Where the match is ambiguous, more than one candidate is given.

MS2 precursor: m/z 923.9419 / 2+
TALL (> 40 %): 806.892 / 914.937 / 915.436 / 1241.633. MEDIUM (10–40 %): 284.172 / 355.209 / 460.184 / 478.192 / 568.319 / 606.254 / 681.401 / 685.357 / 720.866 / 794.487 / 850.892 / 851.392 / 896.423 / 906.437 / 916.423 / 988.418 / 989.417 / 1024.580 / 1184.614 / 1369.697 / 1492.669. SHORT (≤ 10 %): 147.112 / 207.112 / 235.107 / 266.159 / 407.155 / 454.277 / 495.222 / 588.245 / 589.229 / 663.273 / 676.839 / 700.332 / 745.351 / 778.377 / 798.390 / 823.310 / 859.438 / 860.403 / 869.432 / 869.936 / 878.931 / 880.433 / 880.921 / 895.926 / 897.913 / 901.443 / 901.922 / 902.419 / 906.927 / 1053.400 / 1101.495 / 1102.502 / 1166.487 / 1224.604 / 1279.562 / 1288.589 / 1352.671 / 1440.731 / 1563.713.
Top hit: SFGDAQGC[+57.0215]TELLNVAHK
Estimated probability: 0.99
Molecular formula: C78H123N23O27S
Monoisotopic mass: 1845.8679 Da
Intensity explained: 79%
Backbone bonds with an ion: 15 of 16
Labelled peaks:
- y1, 147.112
- y2, 284.172
- y3, 355.209
- y4, 454.277
- y5, 568.319
- y6, 681.401
- y7, 794.487
- y9, 1024.580
- y10, 1184.614
- y11, 1241.633
- y12, 1369.697
- y12 2+, 685.357
- y13, 1440.731
- y13 2+, 720.866
- y14 2+, 778.377
- y15 2+, 806.892
- y16 2+, 880.433
- b2, 235.107
- b4, 407.155
- b5, 478.192
- b6, 606.254
- b7, 663.273
- b8, 823.310
- b10, 1053.400
- b11, 1166.487
- b12, 1279.562
- b14, 1492.669
- b15, 1563.713
- b16 2+, 850.892
- y2-H2O, 266.159
- y11-NH3, 1224.604
- y12-NH3, 1352.671
- y12-NH3 2+, 676.839
- y15-NH3 2+, 798.390
- b5-H2O, 460.184
- b6-H2O, 588.245
- b6-NH3, 589.229
- a2, 207.112
- precursor-H2O 2+, 914.937
- precursor-NH3 2+, 915.436
- b16 2+ iso1, 851.392

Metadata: Sample details: run type: standard. Fragmentation by HCD. Source: synthetic peptides.